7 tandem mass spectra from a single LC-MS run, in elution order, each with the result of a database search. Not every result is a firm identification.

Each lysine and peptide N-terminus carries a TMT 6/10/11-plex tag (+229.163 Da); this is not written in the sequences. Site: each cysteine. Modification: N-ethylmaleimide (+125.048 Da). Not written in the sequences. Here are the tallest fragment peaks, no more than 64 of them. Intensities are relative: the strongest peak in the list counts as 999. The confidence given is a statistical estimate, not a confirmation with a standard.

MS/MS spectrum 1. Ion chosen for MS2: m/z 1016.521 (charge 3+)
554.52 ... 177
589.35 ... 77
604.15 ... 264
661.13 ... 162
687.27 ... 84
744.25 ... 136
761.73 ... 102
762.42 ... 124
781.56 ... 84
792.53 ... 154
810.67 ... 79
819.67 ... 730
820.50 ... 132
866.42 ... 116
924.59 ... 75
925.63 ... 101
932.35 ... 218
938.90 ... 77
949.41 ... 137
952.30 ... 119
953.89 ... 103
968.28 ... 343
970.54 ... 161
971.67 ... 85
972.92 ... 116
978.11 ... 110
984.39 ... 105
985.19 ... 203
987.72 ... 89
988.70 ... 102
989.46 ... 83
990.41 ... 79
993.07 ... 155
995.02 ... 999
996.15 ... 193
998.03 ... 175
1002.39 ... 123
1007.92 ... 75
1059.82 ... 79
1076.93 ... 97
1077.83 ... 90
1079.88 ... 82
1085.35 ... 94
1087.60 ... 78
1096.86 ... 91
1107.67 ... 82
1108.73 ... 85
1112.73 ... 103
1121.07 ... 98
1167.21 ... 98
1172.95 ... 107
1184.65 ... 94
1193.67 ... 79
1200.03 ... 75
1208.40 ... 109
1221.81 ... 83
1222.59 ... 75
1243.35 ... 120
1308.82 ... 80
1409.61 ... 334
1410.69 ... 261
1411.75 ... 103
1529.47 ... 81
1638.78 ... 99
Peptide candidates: {"VVNAPIFHVN(deam)SDDPEAVM(ox)YVCK": 0.15, "VVNAPIFHVNSDDPEAVM(ox)YVCK via the M+1 peak": 0.15}
The 1 Da shift has two readings: isotope or deamidation.
Interpreted peaks for the first candidate:
554.52 ... 177 (b8^2)
589.35 ... 77 (?)
604.15 ... 264 (y2 or b9^2)
661.13 ... 162 (?)
687.27 ... 84 (?)
744.25 ... 136 (?)
761.73 ... 102 (?)
762.42 ... 124 (b12^2)
781.56 ... 84 (?)
792.53 ... 154 (?)
810.67 ... 79 (?)
819.67 ... 730 (b13^2)
820.50 ... 132 (?)
866.42 ... 116 (y4)
924.59 ... 75 (?)
925.63 ... 101 (?)
932.35 ... 218 (?)
938.90 ... 77 (?)
949.41 ... 137 (?)
952.30 ... 119 (?)
953.89 ... 103 (?)
968.28 ... 343 (b16^2)
970.54 ... 161 (b7)
971.67 ... 85 (b7 iso1)
972.92 ... 116 (?)
978.11 ... 110 (?)
984.39 ... 105 (?)
985.19 ... 203 (?)
987.72 ... 89 (?)
988.70 ... 102 (?)
989.46 ... 83 (?)
990.41 ... 79 (?)
993.07 ... 155 (?)
995.02 ... 999 (?)
996.15 ... 193 (?)
998.03 ... 175 (?)
1002.39 ... 123 (?)
1007.92 ... 75 (?)
1059.82 ... 79 (?)
1076.93 ... 97 (?)
1077.83 ... 90 (?)
1079.88 ... 82 (?)
1085.35 ... 94 (?)
1087.60 ... 78 (?)
1096.86 ... 91 (?)
1107.67 ... 82 (b8)
1108.73 ... 85 (?)
1112.73 ... 103 (y6 or y16^2)
1121.07 ... 98 (?)
1167.21 ... 98 (?)
1172.95 ... 107 (b19^2)
1184.65 ... 94 (?)
1193.67 ... 79 (?)
1200.03 ... 75 (?)
1208.40 ... 109 (?)
1221.81 ... 83 (?)
1222.59 ... 75 (?)
1243.35 ... 120 (?)
1308.82 ... 80 (?)
1409.61 ... 334 (y9)
1410.69 ... 261 (y9 iso1)
1411.75 ... 103 (?)
1529.47 ... 81 (?)
1638.78 ... 99 (b13)

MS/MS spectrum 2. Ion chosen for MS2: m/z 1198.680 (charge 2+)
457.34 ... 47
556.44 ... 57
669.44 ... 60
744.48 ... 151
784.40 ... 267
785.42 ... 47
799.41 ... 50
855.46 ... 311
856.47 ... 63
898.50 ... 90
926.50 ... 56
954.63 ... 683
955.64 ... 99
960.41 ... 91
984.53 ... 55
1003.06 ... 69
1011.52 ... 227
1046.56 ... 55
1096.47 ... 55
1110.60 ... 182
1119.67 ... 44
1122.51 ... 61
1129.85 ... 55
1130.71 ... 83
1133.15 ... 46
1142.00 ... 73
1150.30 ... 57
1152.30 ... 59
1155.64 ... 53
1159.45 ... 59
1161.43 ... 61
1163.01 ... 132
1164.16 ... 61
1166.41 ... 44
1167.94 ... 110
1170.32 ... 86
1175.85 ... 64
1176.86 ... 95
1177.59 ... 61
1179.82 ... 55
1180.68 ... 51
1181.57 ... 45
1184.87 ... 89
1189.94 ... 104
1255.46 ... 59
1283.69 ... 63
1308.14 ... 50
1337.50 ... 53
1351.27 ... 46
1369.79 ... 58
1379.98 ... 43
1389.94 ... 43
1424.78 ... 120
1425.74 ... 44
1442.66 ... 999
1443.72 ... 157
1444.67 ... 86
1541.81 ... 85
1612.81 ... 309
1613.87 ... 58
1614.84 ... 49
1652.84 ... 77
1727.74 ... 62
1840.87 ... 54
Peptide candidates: {"VQVLDAVPTNGLTDAD(-h2o)VTK": 0.50, "VQVLDAVPTNGLTDADVT(-h2o)K": 0.40}
The fragments leave the site open.
Interpreted peaks for the first candidate:
457.34 ... 47 (b2)
556.44 ... 57 (b3)
669.44 ... 60 (b4)
744.48 ... 151 (y5)
784.40 ... 267 (b5)
785.42 ... 47 (b5 iso1)
799.41 ... 50 (?)
855.46 ... 311 (b6)
856.47 ... 63 (b6 iso1)
898.50 ... 90 (?)
926.50 ... 56 (a7)
954.63 ... 683 (b7)
955.64 ... 99 (b7 iso1)
960.41 ... 91 (y7)
984.53 ... 55 (?)
1003.06 ... 69 (?)
1011.52 ... 227 (?)
1046.56 ... 55 (?)
1096.47 ... 55 (?)
1110.60 ... 182 (?)
1119.67 ... 44 (?)
1122.51 ... 61 (?)
1129.85 ... 55 (?)
1130.71 ... 83 (y9)
1133.15 ... 46 (?)
1142.00 ... 73 (?)
1150.30 ... 57 (?)
1152.30 ... 59 (?)
1155.64 ... 53 (?)
1159.45 ... 59 (?)
1161.43 ... 61 (?)
1163.01 ... 132 (?)
1164.16 ... 61 (?)
1166.41 ... 44 (?)
1167.94 ... 110 (?)
1170.32 ... 86 (?)
1175.85 ... 64 (?)
1176.86 ... 95 (?)
1177.59 ... 61 (?)
1179.82 ... 55 (?)
1180.68 ... 51 (?)
1181.57 ... 45 (?)
1184.87 ... 89 (?)
1189.94 ... 104 (parent-H2O^2)
1255.46 ... 59 (?)
1283.69 ... 63 (?)
1308.14 ... 50 (?)
1337.50 ... 53 (?)
1351.27 ... 46 (?)
1369.79 ... 58 (?)
1379.98 ... 43 (?)
1389.94 ... 43 (?)
1424.78 ... 120 (y12-H2O)
1425.74 ... 44 (?)
1442.66 ... 999 (y12)
1443.72 ... 157 (y12 iso1)
1444.67 ... 86 (?)
1541.81 ... 85 (y13)
1612.81 ... 309 (y14)
1613.87 ... 58 (y14 iso1)
1614.84 ... 49 (?)
1652.84 ... 77 (b14)
1727.74 ... 62 (y15)
1840.87 ... 54 (y16)

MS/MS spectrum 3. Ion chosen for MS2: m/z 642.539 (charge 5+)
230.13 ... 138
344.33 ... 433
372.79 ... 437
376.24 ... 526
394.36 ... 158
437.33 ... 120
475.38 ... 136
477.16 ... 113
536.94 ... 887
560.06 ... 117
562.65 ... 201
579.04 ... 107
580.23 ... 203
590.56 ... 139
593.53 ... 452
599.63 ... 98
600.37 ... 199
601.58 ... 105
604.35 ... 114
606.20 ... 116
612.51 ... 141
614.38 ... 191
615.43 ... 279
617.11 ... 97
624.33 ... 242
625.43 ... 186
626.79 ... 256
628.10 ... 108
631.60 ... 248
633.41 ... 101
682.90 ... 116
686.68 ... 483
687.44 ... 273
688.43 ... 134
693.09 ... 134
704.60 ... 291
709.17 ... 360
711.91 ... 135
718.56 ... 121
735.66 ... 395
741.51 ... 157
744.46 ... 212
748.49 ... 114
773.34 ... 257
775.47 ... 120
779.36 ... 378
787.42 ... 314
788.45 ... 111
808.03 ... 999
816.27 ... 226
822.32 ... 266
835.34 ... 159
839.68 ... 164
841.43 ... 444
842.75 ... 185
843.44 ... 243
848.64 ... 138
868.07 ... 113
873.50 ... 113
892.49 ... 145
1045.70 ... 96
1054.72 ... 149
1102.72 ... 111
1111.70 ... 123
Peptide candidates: {"VDLETPSLDVHMESPDINIEGPDVK via the M+1 peak": 0.98}
Molecular formula: C134[13C]8H229N31[15N]2O48S
Interpreted peaks:
230.13 ... 138 (?)
344.33 ... 433 (y4^2)
372.79 ... 437 (y5^2)
376.24 ... 526 (y1)
394.36 ... 158 (?)
437.33 ... 120 (y6^2)
475.38 ... 136 (y2)
477.16 ... 113 (?)
536.94 ... 887 (?)
560.06 ... 117 (?)
562.65 ... 201 (?)
579.04 ... 107 (?)
580.23 ... 203 (?)
590.56 ... 139 (?)
593.53 ... 452 (?)
599.63 ... 98 (?)
600.37 ... 199 (?)
601.58 ... 105 (?)
604.35 ... 114 (?)
606.20 ... 116 (?)
612.51 ... 141 (?)
614.38 ... 191 (?)
615.43 ... 279 (?)
617.11 ... 97 (?)
624.33 ... 242 (?)
625.43 ... 186 (?)
626.79 ... 256 (?)
628.10 ... 108 (?)
631.60 ... 248 (?)
633.41 ... 101 (?)
682.90 ... 116 (?)
686.68 ... 483 (?)
687.44 ... 273 (y4)
688.43 ... 134 (y4 iso1)
693.09 ... 134 (?)
704.60 ... 291 (?)
709.17 ... 360 (?)
711.91 ... 135 (?)
718.56 ... 121 (b11^2)
735.66 ... 395 (?)
741.51 ... 157 (?)
744.46 ... 212 (y5)
748.49 ... 114 (?)
773.34 ... 257 (?)
775.47 ... 120 (?)
779.36 ... 378 (?)
787.42 ... 314 (b5)
788.45 ... 111 (b5 iso1)
808.03 ... 999 (y20^3)
816.27 ... 226 (?)
822.32 ... 266 (?)
835.34 ... 159 (?)
839.68 ... 164 (?)
841.43 ... 444 (y21^3)
842.75 ... 185 (?)
843.44 ... 243 (?)
848.64 ... 138 (b13^2)
868.07 ... 113 (?)
873.50 ... 113 (y6)
892.49 ... 145 (?)
1045.70 ... 96 (b17-H2O^2)
1054.72 ... 149 (b17^2)
1102.72 ... 111 (b18-H2O^2)
1111.70 ... 123 (b18^2)

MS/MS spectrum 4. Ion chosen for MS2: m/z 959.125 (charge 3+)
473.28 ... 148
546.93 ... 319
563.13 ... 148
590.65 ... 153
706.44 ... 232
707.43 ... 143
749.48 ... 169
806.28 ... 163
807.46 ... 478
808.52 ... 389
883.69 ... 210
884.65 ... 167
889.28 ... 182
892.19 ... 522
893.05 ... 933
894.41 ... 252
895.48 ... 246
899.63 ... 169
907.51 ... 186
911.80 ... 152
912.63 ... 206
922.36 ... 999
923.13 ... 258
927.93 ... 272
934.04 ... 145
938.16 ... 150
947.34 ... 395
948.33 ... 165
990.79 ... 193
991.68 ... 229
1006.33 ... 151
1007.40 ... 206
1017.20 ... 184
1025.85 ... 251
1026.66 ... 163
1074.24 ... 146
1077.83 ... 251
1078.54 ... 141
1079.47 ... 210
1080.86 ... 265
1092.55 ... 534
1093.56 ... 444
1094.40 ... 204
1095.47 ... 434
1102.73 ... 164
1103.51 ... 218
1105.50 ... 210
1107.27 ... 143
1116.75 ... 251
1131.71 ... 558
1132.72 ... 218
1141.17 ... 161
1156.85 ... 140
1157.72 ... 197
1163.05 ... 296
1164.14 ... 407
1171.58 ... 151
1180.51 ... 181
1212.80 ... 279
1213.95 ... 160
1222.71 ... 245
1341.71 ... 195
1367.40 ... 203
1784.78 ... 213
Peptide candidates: {"ALEYSN(deam)GIFDCQSPTSPFMGSLR": 0.65, "ALEYSNGIFDCQ(deam)SPTSPFMGSLR": 0.05}
Interpreted peaks for the first candidate:
473.28 ... 148 (?)
546.93 ... 319 (y10^2)
563.13 ... 148 (y5)
590.65 ... 153 (y11^2)
706.44 ... 232 (b4)
707.43 ... 143 (?)
749.48 ... 169 (?)
806.28 ... 163 (?)
807.46 ... 478 (y7)
808.52 ... 389 (?)
883.69 ... 210 (b13-H2O^2)
884.65 ... 167 (?)
889.28 ... 182 (?)
892.19 ... 522 (b13^2)
893.05 ... 933 (?)
894.41 ... 252 (y8)
895.48 ... 246 (?)
899.63 ... 169 (y15^2)
907.51 ... 186 (?)
911.80 ... 152 (?)
912.63 ... 206 (?)
922.36 ... 999 (?)
923.13 ... 258 (?)
927.93 ... 272 (?)
934.04 ... 145 (?)
938.16 ... 150 (?)
947.34 ... 395 (?)
948.33 ... 165 (?)
990.79 ... 193 (?)
991.68 ... 229 (b15^2)
1006.33 ... 151 (?)
1007.40 ... 206 (?)
1017.20 ... 184 (?)
1025.85 ... 251 (?)
1026.66 ... 163 (?)
1074.24 ... 146 (?)
1077.83 ... 251 (?)
1078.54 ... 141 (b8)
1079.47 ... 210 (?)
1080.86 ... 265 (?)
1092.55 ... 534 (y10)
1093.56 ... 444 (y10 iso1)
1094.40 ... 204 (?)
1095.47 ... 434 (?)
1102.73 ... 164 (?)
1103.51 ... 218 (?)
1105.50 ... 210 (?)
1107.27 ... 143 (?)
1116.75 ... 251 (?)
1131.71 ... 558 (?)
1132.72 ... 218 (?)
1141.17 ... 161 (?)
1156.85 ... 140 (?)
1157.72 ... 197 (?)
1163.05 ... 296 (?)
1164.14 ... 407 (?)
1171.58 ... 151 (?)
1180.51 ... 181 (?)
1212.80 ... 279 (?)
1213.95 ... 160 (?)
1222.71 ... 245 (b19^2 or y21-H2O^2)
1341.71 ... 195 (?)
1367.40 ... 203 (?)
1784.78 ... 213 (?)

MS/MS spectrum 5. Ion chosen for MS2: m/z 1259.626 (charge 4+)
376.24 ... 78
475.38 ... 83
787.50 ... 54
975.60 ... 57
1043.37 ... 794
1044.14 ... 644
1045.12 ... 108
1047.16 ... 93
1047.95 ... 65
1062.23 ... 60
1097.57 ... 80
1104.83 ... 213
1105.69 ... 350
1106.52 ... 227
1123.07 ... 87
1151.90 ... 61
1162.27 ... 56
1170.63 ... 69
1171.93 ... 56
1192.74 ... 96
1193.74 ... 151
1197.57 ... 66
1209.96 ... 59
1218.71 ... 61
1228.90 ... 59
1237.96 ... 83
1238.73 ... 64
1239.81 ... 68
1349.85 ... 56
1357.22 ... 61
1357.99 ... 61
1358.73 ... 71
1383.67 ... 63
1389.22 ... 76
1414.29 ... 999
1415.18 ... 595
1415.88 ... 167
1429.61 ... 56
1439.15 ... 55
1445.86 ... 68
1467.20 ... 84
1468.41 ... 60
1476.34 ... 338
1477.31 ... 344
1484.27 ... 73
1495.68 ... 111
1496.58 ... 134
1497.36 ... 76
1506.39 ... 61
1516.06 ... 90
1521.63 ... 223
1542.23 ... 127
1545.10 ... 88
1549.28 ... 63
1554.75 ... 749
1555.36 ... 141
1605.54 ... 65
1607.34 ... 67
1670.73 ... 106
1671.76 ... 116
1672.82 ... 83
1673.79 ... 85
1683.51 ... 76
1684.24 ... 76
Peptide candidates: {"QFSENIYEAFLVGKPSDCTLPSAQCNEYSEEEELVK via the M+1 peak": 0.40, "QFSENIYEAFLVGKPSDCTLPSAQCN(deam)EYSEEEELVK": 0.05, "QFSEN(deam)IYEAFLVGKPSDCTLPSAQCNEYSEEEELVK": 0.05}
Interpreted peaks for the first candidate:
376.24 ... 78 (y1)
475.38 ... 83 (y2)
787.50 ... 54 (?)
975.60 ... 57 (y6)
1043.37 ... 794 (b14^2)
1044.14 ... 644 (?)
1045.12 ... 108 (?)
1047.16 ... 93 (?)
1047.95 ... 65 (?)
1062.23 ... 60 (?)
1097.57 ... 80 (?)
1104.83 ... 213 (y7 or y16^2)
1105.69 ... 350 (?)
1106.52 ... 227 (?)
1123.07 ... 87 (?)
1151.90 ... 61 (?)
1162.27 ... 56 (?)
1170.63 ... 69 (?)
1171.93 ... 56 (?)
1192.74 ... 96 (b17^2)
1193.74 ... 151 (?)
1197.57 ... 66 (?)
1209.96 ... 59 (?)
1218.71 ... 61 (?)
1228.90 ... 59 (?)
1237.96 ... 83 (?)
1238.73 ... 64 (?)
1239.81 ... 68 (?)
1349.85 ... 56 (?)
1357.22 ... 61 (?)
1357.99 ... 61 (?)
1358.73 ... 71 (?)
1383.67 ... 63 (y20^2)
1389.22 ... 76 (?)
1414.29 ... 999 (?)
1415.18 ... 595 (?)
1415.88 ... 167 (?)
1429.61 ... 56 (?)
1439.15 ... 55 (?)
1445.86 ... 68 (?)
1467.20 ... 84 (?)
1468.41 ... 60 (?)
1476.34 ... 338 (?)
1477.31 ... 344 (?)
1484.27 ... 73 (?)
1495.68 ... 111 (?)
1496.58 ... 134 (?)
1497.36 ... 76 (?)
1506.39 ... 61 (?)
1516.06 ... 90 (?)
1521.63 ... 223 (?)
1542.23 ... 127 (?)
1545.10 ... 88 (?)
1549.28 ... 63 (?)
1554.75 ... 749 (b11-NH3)
1555.36 ... 141 (?)
1605.54 ... 65 (b24^2)
1607.34 ... 67 (?)
1670.73 ... 106 (b12)
1671.76 ... 116 (b12 iso1)
1672.82 ... 83 (?)
1673.79 ... 85 (?)
1683.51 ... 76 (?)
1684.24 ... 76 (?)

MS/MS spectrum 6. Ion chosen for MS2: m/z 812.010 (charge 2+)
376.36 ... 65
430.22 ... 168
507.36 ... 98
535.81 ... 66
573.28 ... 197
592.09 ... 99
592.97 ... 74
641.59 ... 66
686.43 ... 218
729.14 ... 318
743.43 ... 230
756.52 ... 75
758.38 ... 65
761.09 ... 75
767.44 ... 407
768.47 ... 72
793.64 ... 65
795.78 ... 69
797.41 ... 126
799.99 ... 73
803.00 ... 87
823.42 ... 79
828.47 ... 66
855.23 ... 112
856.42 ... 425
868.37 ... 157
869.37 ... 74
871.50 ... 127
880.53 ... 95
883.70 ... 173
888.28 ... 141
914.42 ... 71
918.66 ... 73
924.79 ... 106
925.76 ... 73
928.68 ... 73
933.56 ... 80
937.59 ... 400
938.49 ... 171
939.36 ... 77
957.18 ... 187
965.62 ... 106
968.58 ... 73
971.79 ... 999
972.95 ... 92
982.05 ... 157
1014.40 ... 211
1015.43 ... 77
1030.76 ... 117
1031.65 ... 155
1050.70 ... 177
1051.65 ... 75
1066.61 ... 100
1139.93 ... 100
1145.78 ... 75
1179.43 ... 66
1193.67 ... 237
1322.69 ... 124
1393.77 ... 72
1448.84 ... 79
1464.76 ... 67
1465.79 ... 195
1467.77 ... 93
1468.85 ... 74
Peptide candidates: {"AEE(me)LGLPILGVLR": 0.90}
Molecular formula: C72[13C]4H132N17[15N]O20
Interpreted peaks:
376.36 ... 65 (?)
430.22 ... 168 (b2)
507.36 ... 98 (?)
535.81 ... 66 (?)
573.28 ... 197 (b3)
592.09 ... 99 (?)
592.97 ... 74 (?)
641.59 ... 66 (?)
686.43 ... 218 (b4)
729.14 ... 318 (?)
743.43 ... 230 (b5)
756.52 ... 75 (?)
758.38 ... 65 (?)
761.09 ... 75 (?)
767.44 ... 407 (y7)
768.47 ... 72 (y7 iso1)
793.64 ... 65 (?)
795.78 ... 69 (?)
797.41 ... 126 (?)
799.99 ... 73 (?)
803.00 ... 87 (parent-H2O^2)
823.42 ... 79 (?)
828.47 ... 66 (a6)
855.23 ... 112 (?)
856.42 ... 425 (b6)
868.37 ... 157 (?)
869.37 ... 74 (?)
871.50 ... 127 (?)
880.53 ... 95 (y8)
883.70 ... 173 (?)
888.28 ... 141 (?)
914.42 ... 71 (?)
918.66 ... 73 (?)
924.79 ... 106 (?)
925.76 ... 73 (?)
928.68 ... 73 (?)
933.56 ... 80 (?)
937.59 ... 400 (y9)
938.49 ... 171 (y9 iso1)
939.36 ... 77 (?)
957.18 ... 187 (?)
965.62 ... 106 (?)
968.58 ... 73 (?)
971.79 ... 999 (?)
972.95 ... 92 (?)
982.05 ... 157 (?)
1014.40 ... 211 (?)
1015.43 ... 77 (?)
1030.76 ... 117 (?)
1031.65 ... 155 (?)
1050.70 ... 177 (y10)
1051.65 ... 75 (y10 iso1)
1066.61 ... 100 (b8)
1139.93 ... 100 (?)
1145.78 ... 75 (?)
1179.43 ... 66 (?)
1193.67 ... 237 (y11)
1322.69 ... 124 (y12)
1393.77 ... 72 (?)
1448.84 ... 79 (b12)
1464.76 ... 67 (?)
1465.79 ... 195 (?)
1467.77 ... 93 (?)
1468.85 ... 74 (?)

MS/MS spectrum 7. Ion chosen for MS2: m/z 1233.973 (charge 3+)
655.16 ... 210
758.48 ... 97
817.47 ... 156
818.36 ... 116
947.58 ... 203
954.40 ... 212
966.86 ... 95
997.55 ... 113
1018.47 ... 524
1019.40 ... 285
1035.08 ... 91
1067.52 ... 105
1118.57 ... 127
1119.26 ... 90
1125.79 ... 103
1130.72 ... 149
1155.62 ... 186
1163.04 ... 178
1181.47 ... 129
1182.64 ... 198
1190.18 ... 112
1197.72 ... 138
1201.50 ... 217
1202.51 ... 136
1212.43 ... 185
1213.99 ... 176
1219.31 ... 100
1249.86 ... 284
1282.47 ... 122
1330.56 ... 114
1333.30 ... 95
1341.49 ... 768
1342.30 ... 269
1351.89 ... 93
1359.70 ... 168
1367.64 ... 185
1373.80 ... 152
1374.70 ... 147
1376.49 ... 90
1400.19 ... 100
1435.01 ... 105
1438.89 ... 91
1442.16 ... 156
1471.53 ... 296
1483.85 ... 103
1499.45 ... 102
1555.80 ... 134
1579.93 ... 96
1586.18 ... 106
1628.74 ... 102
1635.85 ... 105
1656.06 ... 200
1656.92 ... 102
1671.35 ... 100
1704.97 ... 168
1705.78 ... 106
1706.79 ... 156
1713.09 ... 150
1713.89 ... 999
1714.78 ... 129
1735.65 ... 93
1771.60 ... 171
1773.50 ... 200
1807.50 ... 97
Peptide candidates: {"DVMQNHLLQ(deam)MLCLVAMEKPATTGSDDVR": 0.55, "DVMQNHLLQMLCLVAMEKPATTGSDDVR via the M+1 peak": 0.35}
The 1 Da shift has two readings: isotope or deamidation.
Interpreted peaks for the first candidate:
655.16 ... 210 (?)
758.48 ... 97 (?)
817.47 ... 156 (b5)
818.36 ... 116 (?)
947.58 ... 203 (?)
954.40 ... 212 (b6)
966.86 ... 95 (?)
997.55 ... 113 (b14^2)
1018.47 ... 524 (y10)
1019.40 ... 285 (y10 iso1)
1035.08 ... 91 (?)
1067.52 ... 105 (b7)
1118.57 ... 127 (?)
1119.26 ... 90 (?)
1125.79 ... 103 (?)
1130.72 ... 149 (y18^2)
1155.62 ... 186 (?)
1163.04 ... 178 (b17^2)
1181.47 ... 129 (?)
1182.64 ... 198 (?)
1190.18 ... 112 (?)
1197.72 ... 138 (?)
1201.50 ... 217 (?)
1202.51 ... 136 (?)
1212.43 ... 185 (?)
1213.99 ... 176 (?)
1219.31 ... 100 (?)
1249.86 ... 284 (?)
1282.47 ... 122 (?)
1330.56 ... 114 (?)
1333.30 ... 95 (?)
1341.49 ... 768 (b18^2)
1342.30 ... 269 (?)
1351.89 ... 93 (?)
1359.70 ... 168 (?)
1367.64 ... 185 (?)
1373.80 ... 152 (y22^2)
1374.70 ... 147 (?)
1376.49 ... 90 (?)
1400.19 ... 100 (?)
1435.01 ... 105 (?)
1438.89 ... 91 (?)
1442.16 ... 156 (y23^2)
1471.53 ... 296 (?)
1483.85 ... 103 (?)
1499.45 ... 102 (y24^2)
1555.80 ... 134 (b23^2)
1579.93 ... 96 (?)
1586.18 ... 106 (?)
1628.74 ... 102 (y26^2)
1635.85 ... 105 (y13)
1656.06 ... 200 (?)
1656.92 ... 102 (?)
1671.35 ... 100 (?)
1704.97 ... 168 (b26-H2O^2)
1705.78 ... 106 (?)
1706.79 ... 156 (y14)
1713.09 ... 150 (?)
1713.89 ... 999 (b26^2)
1714.78 ... 129 (?)
1735.65 ... 93 (?)
1771.60 ... 171 (?)
1773.50 ... 200 (?)
1807.50 ... 97 (?)

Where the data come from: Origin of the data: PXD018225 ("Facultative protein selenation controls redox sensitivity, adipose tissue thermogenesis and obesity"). Origin (species): Mus musculus. Peptides were produced with trypsin as the protease. Run on LTQ Orbitrap Velos, fragmented with CID. MS2 resolution: low (0.5 m/z tolerance).